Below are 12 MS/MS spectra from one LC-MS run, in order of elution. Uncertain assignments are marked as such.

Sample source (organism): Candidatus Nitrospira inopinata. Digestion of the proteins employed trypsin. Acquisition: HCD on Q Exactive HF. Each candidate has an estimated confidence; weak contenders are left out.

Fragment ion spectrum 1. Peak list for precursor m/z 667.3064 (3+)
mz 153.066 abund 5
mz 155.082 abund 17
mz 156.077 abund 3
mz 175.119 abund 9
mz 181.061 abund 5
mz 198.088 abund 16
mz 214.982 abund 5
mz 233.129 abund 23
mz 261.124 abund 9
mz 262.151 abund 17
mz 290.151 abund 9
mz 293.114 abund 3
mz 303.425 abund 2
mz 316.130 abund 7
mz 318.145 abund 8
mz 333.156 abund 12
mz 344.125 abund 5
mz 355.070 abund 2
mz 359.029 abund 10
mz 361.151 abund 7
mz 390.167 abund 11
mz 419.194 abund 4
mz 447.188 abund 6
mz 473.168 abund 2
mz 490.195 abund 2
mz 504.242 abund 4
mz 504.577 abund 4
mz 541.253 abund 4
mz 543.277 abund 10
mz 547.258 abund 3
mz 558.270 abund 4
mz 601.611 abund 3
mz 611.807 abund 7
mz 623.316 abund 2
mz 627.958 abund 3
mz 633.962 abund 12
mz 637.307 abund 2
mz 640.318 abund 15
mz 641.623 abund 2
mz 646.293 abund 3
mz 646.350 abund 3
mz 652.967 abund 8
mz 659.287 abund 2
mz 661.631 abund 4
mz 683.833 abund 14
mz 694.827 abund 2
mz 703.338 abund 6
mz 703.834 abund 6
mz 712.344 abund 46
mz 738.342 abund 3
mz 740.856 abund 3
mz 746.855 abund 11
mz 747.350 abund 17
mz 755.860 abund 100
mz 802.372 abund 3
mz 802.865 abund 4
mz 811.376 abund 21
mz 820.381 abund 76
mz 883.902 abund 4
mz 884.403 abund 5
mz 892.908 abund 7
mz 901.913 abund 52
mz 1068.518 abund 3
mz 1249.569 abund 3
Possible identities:
#1 [Carbamyl]-GPYESGSGHSSGLGHRESR (confidence 65%)
#2 something unlisted (confidence 35%)
Measured neutral mass: 1998.897 Da
Ion assignments:
* 175.119 = y1 +R
* 262.151 = y2 +S
* 543.277 = y10^2+
* 611.807 = y11^2+ +H
* 640.318 = y12^2+ +G
* 683.833 = y13^2+ +S
* 712.344 = y14^2+ +G
* 755.860 = y15^2+ +S
* 820.381 = y16^2+ +E
* 547.258 = y16^3+
* 901.913 = y17^2+ +Y
* 601.611 = y17^3+
* 633.962 = y18^3+ +P
* 198.088 = b2 +[Carbamyl]-GP
* 361.151 = b3 +Y
* 490.195 = b4 +E
* 1068.518 = y10-NH3
* 703.338 = y14-H2O^2+
* 703.834 = y14-NH3^2+
* 746.855 = y15-H2O^2+
* 747.350 = y15-NH3^2+
* 811.376 = y16-H2O^2+
* 892.908 = y17-H2O^2+
* 333.156 = a3
* 661.631 = precursor-NH3^3+
* 233.129 = PY-CO internal
* 261.124 = PY internal
* 293.114 = YE internal
* 390.167 = PYE internal

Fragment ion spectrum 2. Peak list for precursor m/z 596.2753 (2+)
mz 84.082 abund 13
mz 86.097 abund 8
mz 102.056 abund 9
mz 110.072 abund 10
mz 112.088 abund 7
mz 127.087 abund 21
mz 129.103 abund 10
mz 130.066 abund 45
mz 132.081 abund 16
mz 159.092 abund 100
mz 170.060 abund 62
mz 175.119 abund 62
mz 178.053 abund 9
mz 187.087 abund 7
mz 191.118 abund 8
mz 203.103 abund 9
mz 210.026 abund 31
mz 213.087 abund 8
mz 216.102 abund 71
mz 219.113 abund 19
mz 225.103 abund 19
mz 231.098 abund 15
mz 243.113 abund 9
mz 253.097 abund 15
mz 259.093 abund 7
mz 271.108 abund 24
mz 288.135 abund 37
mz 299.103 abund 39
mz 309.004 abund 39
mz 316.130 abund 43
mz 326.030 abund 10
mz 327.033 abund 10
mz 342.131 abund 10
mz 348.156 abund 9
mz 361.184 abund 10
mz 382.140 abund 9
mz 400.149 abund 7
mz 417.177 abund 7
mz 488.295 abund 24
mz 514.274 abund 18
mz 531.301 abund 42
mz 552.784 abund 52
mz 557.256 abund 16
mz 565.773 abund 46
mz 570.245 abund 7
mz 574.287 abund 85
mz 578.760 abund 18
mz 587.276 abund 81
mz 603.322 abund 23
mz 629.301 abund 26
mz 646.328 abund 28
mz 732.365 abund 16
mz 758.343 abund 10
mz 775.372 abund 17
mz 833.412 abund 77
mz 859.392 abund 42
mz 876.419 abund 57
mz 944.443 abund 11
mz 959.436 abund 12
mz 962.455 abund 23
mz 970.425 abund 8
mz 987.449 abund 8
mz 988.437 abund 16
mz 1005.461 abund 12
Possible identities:
#1 WETEDGQK[Carbamyl]R (confidence 80%)
#2 something unlisted (confidence 20%)
Measured neutral mass: 1190.536 Da
Ion assignments:
* 175.119 = y1 +R
* 531.301 = y4 +GQK[Carbamyl]
* 646.328 = y5 +D
* 775.372 = y6 +E
* 876.419 = y7 +T
* 1005.461 = y8 +E
* 316.130 = b2 +WE
* 417.177 = b3 +T
* 514.274 = y4-NH3
* 629.301 = y5-NH3
* 758.343 = y6-NH3
* 859.392 = y7-NH3
* 987.449 = y8-H2O
* 988.437 = y8-NH3
* 288.135 = a2
* 102.056 = imm. E
* 112.088 = imm. R-NH3
* 159.092 = imm. W

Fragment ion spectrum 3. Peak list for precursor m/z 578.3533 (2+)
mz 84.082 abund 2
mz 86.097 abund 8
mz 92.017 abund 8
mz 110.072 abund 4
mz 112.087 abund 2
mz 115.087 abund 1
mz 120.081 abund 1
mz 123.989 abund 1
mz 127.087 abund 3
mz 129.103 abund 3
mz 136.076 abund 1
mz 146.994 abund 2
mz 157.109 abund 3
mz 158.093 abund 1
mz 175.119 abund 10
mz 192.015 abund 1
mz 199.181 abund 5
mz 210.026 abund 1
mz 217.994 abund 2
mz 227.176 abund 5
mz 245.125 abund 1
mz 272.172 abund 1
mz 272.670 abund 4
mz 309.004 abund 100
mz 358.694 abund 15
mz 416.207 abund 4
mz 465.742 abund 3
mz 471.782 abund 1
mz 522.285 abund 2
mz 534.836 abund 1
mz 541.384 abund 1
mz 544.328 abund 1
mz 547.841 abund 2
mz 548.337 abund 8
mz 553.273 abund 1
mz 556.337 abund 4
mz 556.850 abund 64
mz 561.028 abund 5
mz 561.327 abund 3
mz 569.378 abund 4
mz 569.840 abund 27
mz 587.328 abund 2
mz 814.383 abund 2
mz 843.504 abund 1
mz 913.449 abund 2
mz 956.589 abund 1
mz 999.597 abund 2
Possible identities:
#1 RLTVVPGK[Carbamyl]SR (confidence 40%)
#2 something unlisted (confidence 60%)
Measured neutral mass: 1154.692 Da
Ion assignments:
* 175.119 = y1 +R
* 587.328 = y5
* 999.597 = y9
* 569.378 = b5
* 157.109 = y1-H2O
* 158.093 = y1-NH3
* 245.125 = y2-NH3
* 541.384 = a5
* 569.840 = precursor-NH3^2+
* 86.097 = imm. L/I
* 112.087 = imm. R-NH3

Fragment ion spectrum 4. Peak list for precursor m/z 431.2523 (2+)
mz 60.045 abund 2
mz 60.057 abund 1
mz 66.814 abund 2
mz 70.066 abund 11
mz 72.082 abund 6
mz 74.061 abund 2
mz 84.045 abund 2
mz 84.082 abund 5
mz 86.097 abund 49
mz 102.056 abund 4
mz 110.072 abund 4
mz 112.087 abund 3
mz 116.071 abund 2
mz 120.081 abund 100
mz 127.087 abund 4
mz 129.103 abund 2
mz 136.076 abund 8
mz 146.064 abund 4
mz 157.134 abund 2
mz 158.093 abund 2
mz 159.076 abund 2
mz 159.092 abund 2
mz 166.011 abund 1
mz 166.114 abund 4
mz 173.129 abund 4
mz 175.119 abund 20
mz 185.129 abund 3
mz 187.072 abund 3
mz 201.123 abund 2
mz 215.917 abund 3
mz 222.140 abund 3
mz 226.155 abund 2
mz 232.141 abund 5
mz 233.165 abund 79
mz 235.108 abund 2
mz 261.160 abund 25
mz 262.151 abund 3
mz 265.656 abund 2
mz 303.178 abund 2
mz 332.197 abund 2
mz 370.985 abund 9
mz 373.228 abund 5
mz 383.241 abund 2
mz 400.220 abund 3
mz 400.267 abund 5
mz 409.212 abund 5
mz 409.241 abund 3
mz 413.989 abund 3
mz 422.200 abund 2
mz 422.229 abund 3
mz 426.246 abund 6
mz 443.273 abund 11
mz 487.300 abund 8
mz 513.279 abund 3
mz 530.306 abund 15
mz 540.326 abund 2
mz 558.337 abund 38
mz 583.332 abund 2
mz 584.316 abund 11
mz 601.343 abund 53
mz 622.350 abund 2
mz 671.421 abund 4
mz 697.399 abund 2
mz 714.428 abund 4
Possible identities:
#1 FLASPK[Carbamyl]R (confidence 85%)
#2 something unlisted (confidence 15%)
Error: +3.7 ppm | Measured neutral mass: 860.490 Da
Ion assignments:
* 175.119 = y1 +R
* 443.273 = y3 +PK[Carbamyl]
* 530.306 = y4 +S
* 265.656 = y4^2+
* 601.343 = y5 +A
* 714.428 = y6 +L
* 261.160 = b2 +FL
* 332.197 = b3 +A
* 158.093 = y1-NH3
* 426.246 = y3-NH3
* 513.279 = y4-NH3
* 583.332 = y5-H2O
* 584.316 = y5-NH3
* 697.399 = y6-NH3
* 233.165 = a2
* 157.134 = LA-CO internal
* 159.076 = AS internal
* 185.129 = LA internal
* 60.045 = imm. S
* 70.066 = imm. P
* 86.097 = imm. L/I
* 112.087 = imm. R-NH3
* 120.081 = imm. F

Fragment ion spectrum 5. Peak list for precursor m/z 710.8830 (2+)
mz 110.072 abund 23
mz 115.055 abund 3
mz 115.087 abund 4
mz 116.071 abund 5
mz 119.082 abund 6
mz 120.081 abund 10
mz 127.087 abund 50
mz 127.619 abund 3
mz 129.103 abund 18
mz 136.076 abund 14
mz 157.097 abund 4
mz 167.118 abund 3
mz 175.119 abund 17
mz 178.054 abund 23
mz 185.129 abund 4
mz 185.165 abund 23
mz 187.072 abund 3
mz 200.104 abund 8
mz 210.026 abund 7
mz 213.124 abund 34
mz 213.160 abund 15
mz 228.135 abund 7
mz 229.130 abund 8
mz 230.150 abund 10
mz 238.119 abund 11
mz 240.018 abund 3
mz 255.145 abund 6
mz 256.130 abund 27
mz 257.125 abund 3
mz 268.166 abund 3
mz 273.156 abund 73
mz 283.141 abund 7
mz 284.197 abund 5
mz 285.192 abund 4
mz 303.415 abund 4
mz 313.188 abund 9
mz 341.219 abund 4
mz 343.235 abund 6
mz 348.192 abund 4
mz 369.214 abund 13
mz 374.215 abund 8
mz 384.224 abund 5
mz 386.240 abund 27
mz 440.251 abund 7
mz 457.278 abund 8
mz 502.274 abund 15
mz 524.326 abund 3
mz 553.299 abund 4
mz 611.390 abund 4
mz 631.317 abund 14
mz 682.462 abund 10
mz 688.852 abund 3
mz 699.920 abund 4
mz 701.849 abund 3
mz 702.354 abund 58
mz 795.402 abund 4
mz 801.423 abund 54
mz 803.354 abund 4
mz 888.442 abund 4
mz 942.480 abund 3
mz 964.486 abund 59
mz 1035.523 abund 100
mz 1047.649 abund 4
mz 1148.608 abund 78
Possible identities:
#1 TK[Carbamyl]IAYVAEQGAAR (confidence 85%)
#2 something unlisted (confidence 15%)
Error: +3.1 ppm | Measured neutral mass: 1419.751 Da
Ion assignments:
* 175.119 = y1 +R
* 374.215 = y4 +GAA
* 502.274 = y5 +Q
* 631.317 = y6 +E
* 702.354 = y7 +A
* 801.423 = y8 +V
* 964.486 = y9 +Y
* 1035.523 = y10 +A
* 1148.608 = y11 +I
* 273.156 = b2 +TK[Carbamyl]
* 386.240 = b3 +I
* 457.278 = b4 +A
* 229.130 = y2-NH3
* 255.145 = b2-H2O
* 256.130 = b2-NH3
* 369.214 = b3-NH3
* 440.251 = b4-NH3
* 185.129 = IA internal
* 200.104 = GAA internal
* 257.125 = QGA internal
* 285.192 = K[Carbamyl]I internal
* 348.192 = IAY internal
* 136.076 = imm. Y

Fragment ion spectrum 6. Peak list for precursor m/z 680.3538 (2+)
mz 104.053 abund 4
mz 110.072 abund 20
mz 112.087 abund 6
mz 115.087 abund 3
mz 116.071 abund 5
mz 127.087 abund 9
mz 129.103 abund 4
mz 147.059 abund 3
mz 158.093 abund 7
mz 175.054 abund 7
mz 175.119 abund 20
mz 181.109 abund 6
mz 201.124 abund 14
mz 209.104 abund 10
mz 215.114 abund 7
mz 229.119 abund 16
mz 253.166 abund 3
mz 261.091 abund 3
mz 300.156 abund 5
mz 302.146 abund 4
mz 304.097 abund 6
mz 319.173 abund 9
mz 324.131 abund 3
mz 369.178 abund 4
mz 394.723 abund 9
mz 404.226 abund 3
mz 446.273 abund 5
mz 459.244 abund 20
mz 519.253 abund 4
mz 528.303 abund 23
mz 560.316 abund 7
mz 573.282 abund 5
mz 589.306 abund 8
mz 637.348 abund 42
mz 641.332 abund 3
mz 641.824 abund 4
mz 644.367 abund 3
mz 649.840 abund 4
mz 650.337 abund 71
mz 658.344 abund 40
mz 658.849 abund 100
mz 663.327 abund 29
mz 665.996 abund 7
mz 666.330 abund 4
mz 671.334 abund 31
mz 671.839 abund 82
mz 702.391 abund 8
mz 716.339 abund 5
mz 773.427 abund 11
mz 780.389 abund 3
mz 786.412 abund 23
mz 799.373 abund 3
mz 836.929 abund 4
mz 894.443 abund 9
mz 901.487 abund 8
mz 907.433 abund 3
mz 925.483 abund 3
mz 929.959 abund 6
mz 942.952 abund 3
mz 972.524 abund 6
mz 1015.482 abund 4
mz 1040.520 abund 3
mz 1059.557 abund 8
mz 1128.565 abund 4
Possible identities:
#1 DLASAQAINAATGR selected as M+1 (confidence 90%)
Measured neutral mass: 1358.693 Da (M+1 peak)
Ion assignments:
* 175.119 = y1 +R
* 404.226 = y4 +ATG
* 589.306 = y6 +NA
* 702.391 = y7 +I
* 773.427 = y8 +A
* 901.487 = y9 +Q
* 972.524 = y10 +A
* 1059.557 = y11 +S
* 229.119 = b2 +DL
* 300.156 = b3 +A
* 158.093 = y1-NH3
* 215.114 = y2-NH3
* 369.178 = b4-H2O
* 201.124 = a2
* 112.087 = imm. R-NH3

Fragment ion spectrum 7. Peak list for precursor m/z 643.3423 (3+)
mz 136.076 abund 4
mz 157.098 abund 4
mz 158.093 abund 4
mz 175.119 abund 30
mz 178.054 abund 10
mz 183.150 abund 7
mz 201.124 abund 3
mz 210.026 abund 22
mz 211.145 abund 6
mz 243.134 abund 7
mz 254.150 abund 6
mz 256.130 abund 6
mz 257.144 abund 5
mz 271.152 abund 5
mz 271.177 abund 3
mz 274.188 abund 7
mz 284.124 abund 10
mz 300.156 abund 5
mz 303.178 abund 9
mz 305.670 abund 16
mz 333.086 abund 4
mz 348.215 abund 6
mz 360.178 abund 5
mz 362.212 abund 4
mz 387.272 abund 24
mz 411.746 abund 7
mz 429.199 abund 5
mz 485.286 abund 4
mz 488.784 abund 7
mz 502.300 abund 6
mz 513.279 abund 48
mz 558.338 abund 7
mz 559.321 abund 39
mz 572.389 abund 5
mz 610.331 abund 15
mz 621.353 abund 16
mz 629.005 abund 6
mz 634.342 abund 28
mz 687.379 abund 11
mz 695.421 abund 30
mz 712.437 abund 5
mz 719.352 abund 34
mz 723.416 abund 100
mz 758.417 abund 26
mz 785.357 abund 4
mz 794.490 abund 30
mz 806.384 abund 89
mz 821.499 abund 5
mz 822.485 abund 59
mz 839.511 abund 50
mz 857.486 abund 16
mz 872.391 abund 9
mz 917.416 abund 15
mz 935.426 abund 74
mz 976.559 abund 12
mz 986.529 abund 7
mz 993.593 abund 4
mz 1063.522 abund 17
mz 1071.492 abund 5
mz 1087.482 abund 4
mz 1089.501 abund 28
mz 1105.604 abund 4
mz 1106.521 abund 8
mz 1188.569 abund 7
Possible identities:
#1 NRIEPLVK[Carbamyl]ESC[Carbamidomethyl]GDLVR (confidence 90%)
Error: +5.5 ppm | Measured neutral mass: 1927.005 Da
Ion assignments:
* 175.119 = y1 +R
* 274.188 = y2 +V
* 387.272 = y3 +L
* 502.300 = y4 +D
* 559.321 = y5 +G
* 719.352 = y6 +C[Carbamidomethyl]
* 360.178 = y6^2+
* 806.384 = y7 +S
* 935.426 = y8 +E
* 1106.521 = y9 +K[Carbamyl]
* 271.152 = b2 +NR
* 513.279 = b4 +IE
* 257.144 = b4^2+
* 610.331 = b5 +P
* 305.670 = b5^2+
* 723.416 = b6 +L
* 362.212 = b6^2+
* 822.485 = b7 +V
* 411.746 = b7^2+
* 993.593 = b8 +K[Carbamyl]
* 158.093 = y1-NH3
* 917.416 = y8-H2O
* 1089.501 = y9-NH3
* 1188.569 = y10-NH3
* 976.559 = b8-NH3
* 488.784 = b8-NH3^2+
* 1105.604 = b9-NH3
* 485.286 = a4
* 695.421 = a6
* 794.490 = a7
* 183.150 = PL-CO internal
* 211.145 = PL internal
* 243.134 = IE internal
* 271.177 = VK[Carbamyl] internal
* 333.086 = C[Carbamidomethyl]GD internal

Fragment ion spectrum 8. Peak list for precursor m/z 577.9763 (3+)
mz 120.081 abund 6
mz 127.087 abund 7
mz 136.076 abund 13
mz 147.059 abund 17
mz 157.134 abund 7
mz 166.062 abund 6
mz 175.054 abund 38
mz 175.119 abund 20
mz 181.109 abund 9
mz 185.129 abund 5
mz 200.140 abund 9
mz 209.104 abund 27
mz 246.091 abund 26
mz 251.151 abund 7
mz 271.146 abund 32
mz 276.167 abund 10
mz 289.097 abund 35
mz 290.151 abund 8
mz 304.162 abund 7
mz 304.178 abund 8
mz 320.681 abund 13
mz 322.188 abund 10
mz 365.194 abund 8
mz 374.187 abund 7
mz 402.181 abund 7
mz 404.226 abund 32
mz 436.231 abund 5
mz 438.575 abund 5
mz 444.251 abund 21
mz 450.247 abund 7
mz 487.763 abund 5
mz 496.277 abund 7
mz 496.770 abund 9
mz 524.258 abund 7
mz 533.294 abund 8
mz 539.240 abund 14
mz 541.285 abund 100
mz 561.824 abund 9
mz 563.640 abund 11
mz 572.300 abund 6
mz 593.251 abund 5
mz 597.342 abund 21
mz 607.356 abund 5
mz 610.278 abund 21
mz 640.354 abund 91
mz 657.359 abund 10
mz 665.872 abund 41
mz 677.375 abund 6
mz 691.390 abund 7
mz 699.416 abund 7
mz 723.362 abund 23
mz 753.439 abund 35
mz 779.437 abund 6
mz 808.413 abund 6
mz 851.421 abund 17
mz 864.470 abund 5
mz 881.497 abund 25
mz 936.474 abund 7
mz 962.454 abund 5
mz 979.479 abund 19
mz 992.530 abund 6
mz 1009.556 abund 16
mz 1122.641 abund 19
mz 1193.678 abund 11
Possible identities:
#1 [Carbamyl]-MNIHALQQIVHQTR (confidence 90%)
Error: +4.2 ppm | Measured neutral mass: 1730.907 Da
Ion assignments:
* 175.119 = y1 +R
* 276.167 = y2 +T
* 404.226 = y3 +Q
* 541.285 = y4 +H
* 271.146 = y4^2+
* 640.354 = y5 +V
* 320.681 = y5^2+
* 753.439 = y6 +I
* 881.497 = y7 +Q
* 1009.556 = y8 +Q
* 1122.641 = y9 +L
* 561.824 = y9^2+
* 1193.678 = y10 +A
* 597.342 = y10^2+
* 665.872 = y11^2+ +H
* 444.251 = y11^3+
* 779.437 = y13^2+ +NI
* 175.054 = b1 +[Carbamyl]-M
* 289.097 = b2 +N
* 402.181 = b3 +I
* 539.240 = b4 +H
* 610.278 = b5 +A
* 723.362 = b6 +L
* 851.421 = b7 +Q
* 979.479 = b8 +Q
* 524.258 = y4-NH3
* 864.470 = y7-NH3
* 992.530 = y8-NH3
* 496.277 = y8-H2O^2+
* 496.770 = y8-NH3^2+
* 657.359 = y11-NH3^2+
* 593.251 = b5-NH3
* 962.454 = b8-NH3
* 147.059 = a1
* 374.187 = a3
* 572.300 = precursor-NH3^3+
* 157.134 = AL-CO internal
* 181.109 = HA-CO internal
* 185.129 = AL internal
* 209.104 = HA internal
* 251.151 = IH internal
* 322.188 = IHA internal
* 365.194 = NIH internal
* 436.231 = NIHA internal
* 450.247 = HALQ internal

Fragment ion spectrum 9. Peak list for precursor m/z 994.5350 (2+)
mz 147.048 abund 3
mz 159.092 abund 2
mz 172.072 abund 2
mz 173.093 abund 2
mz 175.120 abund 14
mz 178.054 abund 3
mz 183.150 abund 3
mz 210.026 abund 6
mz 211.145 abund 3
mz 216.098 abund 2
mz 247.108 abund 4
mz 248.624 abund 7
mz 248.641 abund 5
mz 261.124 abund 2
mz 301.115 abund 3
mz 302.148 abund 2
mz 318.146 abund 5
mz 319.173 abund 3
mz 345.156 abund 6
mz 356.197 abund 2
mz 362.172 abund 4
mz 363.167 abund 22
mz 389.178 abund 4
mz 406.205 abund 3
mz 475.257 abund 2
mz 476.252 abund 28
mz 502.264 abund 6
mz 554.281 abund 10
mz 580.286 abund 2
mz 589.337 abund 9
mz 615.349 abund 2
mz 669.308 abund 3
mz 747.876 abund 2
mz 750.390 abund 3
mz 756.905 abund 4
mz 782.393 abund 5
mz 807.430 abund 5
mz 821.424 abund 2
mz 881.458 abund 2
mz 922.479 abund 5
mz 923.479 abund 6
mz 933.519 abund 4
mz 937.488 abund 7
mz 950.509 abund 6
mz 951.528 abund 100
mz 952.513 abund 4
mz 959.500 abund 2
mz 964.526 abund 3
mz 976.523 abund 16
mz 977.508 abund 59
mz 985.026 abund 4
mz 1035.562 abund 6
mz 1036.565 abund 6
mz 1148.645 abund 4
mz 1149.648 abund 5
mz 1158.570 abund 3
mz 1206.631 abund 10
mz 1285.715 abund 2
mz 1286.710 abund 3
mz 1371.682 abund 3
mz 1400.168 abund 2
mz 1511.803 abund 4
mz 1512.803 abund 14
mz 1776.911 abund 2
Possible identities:
#1 LPYTPEHLITAGIGYANR selected as M+2 (confidence 90%)
Measured neutral mass: 1987.055 Da (M+2 peak)
Ion assignments:
* 175.120 = y1 +R
* 580.286 = y5
* 750.390 = y7 +GI
* 821.424 = y8 +A
* 922.479 = y9 +T
* 1035.562 = y10 +I
* 1148.645 = y11 +L
* 1285.715 = y12 +H
* 1511.803 = y14 +PE
* 211.145 = b2 +LP
* 475.257 = b4 +YT
* 356.197 = b3-H2O
* 183.150 = a2
* 985.026 = precursor-NH3^2+
* 923.479 = y9 isotope
* 1036.565 = y10 isotope
* 1149.648 = y11 isotope
* 1286.710 = y12 isotope
* 1512.803 = y14 isotope

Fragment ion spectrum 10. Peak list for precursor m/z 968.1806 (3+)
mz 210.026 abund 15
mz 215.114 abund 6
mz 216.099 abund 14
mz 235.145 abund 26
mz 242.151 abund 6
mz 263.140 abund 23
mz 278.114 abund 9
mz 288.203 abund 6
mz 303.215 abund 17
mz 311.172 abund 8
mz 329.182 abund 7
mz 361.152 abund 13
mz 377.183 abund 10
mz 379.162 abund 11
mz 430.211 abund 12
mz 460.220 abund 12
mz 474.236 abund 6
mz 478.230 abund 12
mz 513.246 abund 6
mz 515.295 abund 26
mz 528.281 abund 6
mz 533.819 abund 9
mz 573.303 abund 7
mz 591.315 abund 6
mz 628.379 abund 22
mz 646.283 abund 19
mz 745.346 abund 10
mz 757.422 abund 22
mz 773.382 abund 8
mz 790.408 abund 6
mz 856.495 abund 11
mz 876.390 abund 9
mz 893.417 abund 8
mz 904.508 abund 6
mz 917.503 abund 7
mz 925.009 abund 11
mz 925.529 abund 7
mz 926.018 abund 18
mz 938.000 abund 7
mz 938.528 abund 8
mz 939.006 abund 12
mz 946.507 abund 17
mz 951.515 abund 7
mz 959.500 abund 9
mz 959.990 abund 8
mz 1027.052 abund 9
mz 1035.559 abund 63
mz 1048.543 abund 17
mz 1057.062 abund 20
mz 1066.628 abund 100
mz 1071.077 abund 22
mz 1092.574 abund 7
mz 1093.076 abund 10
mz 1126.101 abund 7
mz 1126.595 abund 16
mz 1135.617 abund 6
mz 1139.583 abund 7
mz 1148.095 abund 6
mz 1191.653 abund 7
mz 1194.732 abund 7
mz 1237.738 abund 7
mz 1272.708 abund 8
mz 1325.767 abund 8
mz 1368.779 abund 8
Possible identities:
#1 VYNTLQAPGFQTDVMK[Carbamyl]PLVELPDRK (confidence 75%)
#2 something unlisted (confidence 25%)
Measured neutral mass: 2901.520 Da
Ion assignments:
* 303.215 = y2 +RK
* 515.295 = y4 +PD
* 628.379 = y5 +L
* 757.422 = y6 +E
* 856.495 = y7 +V
* 1066.628 = y9 +PL
* 533.819 = y9^2+
* 1237.738 = y10 +K[Carbamyl]
* 1368.779 = y11 +M
* 1057.062 = y18^2+
* 1092.574 = y19^2+ +A
* 263.140 = b2 +VY
* 377.183 = b3 +N
* 478.230 = b4 +T
* 591.315 = b5 +L
* 790.408 = b7 +QA
* 1048.543 = y18-NH3^2+
* 1148.095 = y20-NH3^2+
* 460.220 = b4-H2O
* 573.303 = b5-H2O
* 773.382 = b7-NH3
* 235.145 = a2
* 216.099 = NT internal
* 242.151 = LQ internal
* 278.114 = YN internal
* 311.172 = NTL-H2O internal
* 329.182 = NTL internal
* 361.152 = YNT-H2O internal
* 379.162 = YNT internal
* 430.211 = PGFQ internal
* 646.283 = PGFQTD internal
* 1093.076 = y19^2+ isotope

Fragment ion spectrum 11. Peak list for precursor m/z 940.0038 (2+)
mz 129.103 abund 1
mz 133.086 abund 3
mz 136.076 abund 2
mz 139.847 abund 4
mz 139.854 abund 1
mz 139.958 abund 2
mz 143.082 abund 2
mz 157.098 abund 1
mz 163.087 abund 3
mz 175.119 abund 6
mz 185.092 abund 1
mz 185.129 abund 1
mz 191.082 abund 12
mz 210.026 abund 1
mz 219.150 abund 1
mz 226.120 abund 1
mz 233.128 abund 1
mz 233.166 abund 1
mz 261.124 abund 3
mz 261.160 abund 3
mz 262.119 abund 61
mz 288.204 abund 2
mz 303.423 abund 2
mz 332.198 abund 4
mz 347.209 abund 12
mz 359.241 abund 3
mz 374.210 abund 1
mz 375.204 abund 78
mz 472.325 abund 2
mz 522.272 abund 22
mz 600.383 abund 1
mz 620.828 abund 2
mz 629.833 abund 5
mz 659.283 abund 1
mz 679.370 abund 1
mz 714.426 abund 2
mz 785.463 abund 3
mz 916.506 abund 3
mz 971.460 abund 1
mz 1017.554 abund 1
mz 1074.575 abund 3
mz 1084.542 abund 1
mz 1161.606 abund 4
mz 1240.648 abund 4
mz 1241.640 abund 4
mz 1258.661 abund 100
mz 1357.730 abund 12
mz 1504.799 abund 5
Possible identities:
#1 [Carbamyl]-FALFVPSGTMANQLAIR (confidence 90%)
Error: +5.8 ppm | Measured neutral mass: 1877.993 Da
Ion assignments:
* 175.119 = y1 +R
* 288.204 = y2 +I
* 359.241 = y3 +A
* 472.325 = y4 +L
* 600.383 = y5 +Q
* 714.426 = y6 +N
* 785.463 = y7 +A
* 916.506 = y8 +M
* 1017.554 = y9 +T
* 1074.575 = y10 +G
* 1161.606 = y11 +S
* 1258.661 = y12 +P
* 629.833 = y12^2+
* 1357.730 = y13 +V
* 679.370 = y13^2+
* 1504.799 = y14 +F
* 191.082 = b1 +[Carbamyl]-F
* 262.119 = b2 +A
* 375.204 = b3 +L
* 522.272 = b4 +F
* 1240.648 = y12-H2O
* 1241.640 = y12-NH3
* 620.828 = y12-H2O^2+
* 163.087 = a1
* 347.209 = a3
* 157.098 = PS-CO internal
* 185.092 = PS internal
* 185.129 = AL internal
* 233.166 = LF-CO internal
* 261.160 = LF internal
* 332.198 = ALF internal

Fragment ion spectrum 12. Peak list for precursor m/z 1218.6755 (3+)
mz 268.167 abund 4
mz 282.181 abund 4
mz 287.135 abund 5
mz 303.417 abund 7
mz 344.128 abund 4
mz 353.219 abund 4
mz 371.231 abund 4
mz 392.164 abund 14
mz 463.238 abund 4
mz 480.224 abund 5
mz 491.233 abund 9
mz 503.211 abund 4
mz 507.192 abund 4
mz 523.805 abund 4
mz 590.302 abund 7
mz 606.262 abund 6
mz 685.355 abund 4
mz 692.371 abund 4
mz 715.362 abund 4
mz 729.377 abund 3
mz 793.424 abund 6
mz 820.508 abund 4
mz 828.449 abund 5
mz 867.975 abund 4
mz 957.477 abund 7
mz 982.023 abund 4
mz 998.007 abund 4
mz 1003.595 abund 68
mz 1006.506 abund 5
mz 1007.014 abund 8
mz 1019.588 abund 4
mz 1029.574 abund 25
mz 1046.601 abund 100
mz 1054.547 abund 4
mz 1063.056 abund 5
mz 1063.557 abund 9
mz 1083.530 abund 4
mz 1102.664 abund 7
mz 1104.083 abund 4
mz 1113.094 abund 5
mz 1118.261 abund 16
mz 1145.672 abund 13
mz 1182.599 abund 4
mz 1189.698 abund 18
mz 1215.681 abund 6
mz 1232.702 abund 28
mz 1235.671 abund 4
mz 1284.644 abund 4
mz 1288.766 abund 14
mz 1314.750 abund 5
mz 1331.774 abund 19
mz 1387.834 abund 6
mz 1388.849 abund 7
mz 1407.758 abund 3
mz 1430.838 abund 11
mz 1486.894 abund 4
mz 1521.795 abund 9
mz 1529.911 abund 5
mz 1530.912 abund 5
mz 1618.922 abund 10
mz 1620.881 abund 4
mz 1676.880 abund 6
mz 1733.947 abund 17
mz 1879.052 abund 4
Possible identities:
#1 LVSAQTDLLTVIHQVDPMYVVVSVPETFILK[Carbamyl]R (confidence 40%)
#2 something unlisted (confidence 60%)
Measured neutral mass: 3653.005 Da
Ion assignments:
* 820.508 = y6
* 1046.601 = y8 +PE
* 523.805 = y8^2+
* 1145.672 = y9 +V
* 1232.702 = y10 +S
* 1331.774 = y11 +V
* 1430.838 = y12 +V
* 1529.911 = y13 +V
* 371.231 = b4
* 715.362 = b7 +QTD
* 828.449 = b8 +L
* 1618.922 = b15
* 1733.947 = b16 +D
* 1063.056 = b19^2+ +PMY
* 1029.574 = y8-NH3
* 1215.681 = y10-NH3
* 1314.750 = y11-NH3
* 282.181 = b3-H2O
* 353.219 = b4-H2O
* 1054.547 = b19-NH3^2+
* 1104.083 = b20-NH3^2+
* 287.135 = SAQ internal
* 344.128 = DPM internal
* 392.164 = PMY internal
* 480.224 = HQVD internal
* 491.233 = PMYV internal
* 507.192 = DPMY internal
* 590.302 = PMYVV internal
* 1063.557 = b19^2+ isotope
* 1530.912 = y13 isotope